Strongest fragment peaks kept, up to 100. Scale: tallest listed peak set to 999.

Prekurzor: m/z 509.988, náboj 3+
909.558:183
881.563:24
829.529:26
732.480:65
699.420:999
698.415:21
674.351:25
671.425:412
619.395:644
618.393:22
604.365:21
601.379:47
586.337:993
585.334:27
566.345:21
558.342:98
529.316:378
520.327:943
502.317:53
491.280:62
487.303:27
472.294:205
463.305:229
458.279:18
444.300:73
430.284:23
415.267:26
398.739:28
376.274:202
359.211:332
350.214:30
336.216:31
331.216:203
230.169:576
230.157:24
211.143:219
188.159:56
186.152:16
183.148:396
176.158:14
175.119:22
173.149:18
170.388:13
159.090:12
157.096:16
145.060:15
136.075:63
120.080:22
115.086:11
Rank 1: [TMT6plex]-ELGGIPIVGSK[TMT6plex]
Probability: 0.99
Modified residues: a TMT 6/10/11-plex tag on the N-terminus and a TMT 6/10/11-plex tag on K11; Calculated mass: 1526.9438 Da; Bonds covered: 10 of 10; Measured neutral mass: 1526.942 Da; Order taken from the database: none
Fragment annotation: 145.060 int GS, 157.096 int VG, 183.148 int IP-CO, 211.143 int IP, 230.169 whole tag, 331.216 a1, 359.211 b1, 376.274 y1, 415.267 y6²⁺, 444.300 a2, 463.305 y2, 472.294 b2, 502.317 y3-H2O, 520.327 y3, 529.316 b3, 558.342 a4, 586.337 b4, 601.379 y4-H2O, 619.395 y4, 671.425 a5, 699.420 b5, 732.480 y5, 829.529 y6, 881.563 a7, 909.558 b7

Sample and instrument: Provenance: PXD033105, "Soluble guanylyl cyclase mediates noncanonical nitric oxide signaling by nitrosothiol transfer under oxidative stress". The study's record names Mus musculus and Rattus norvegicus. Protein digestion was performed with trypsin. Acquired on Q Exactive HF.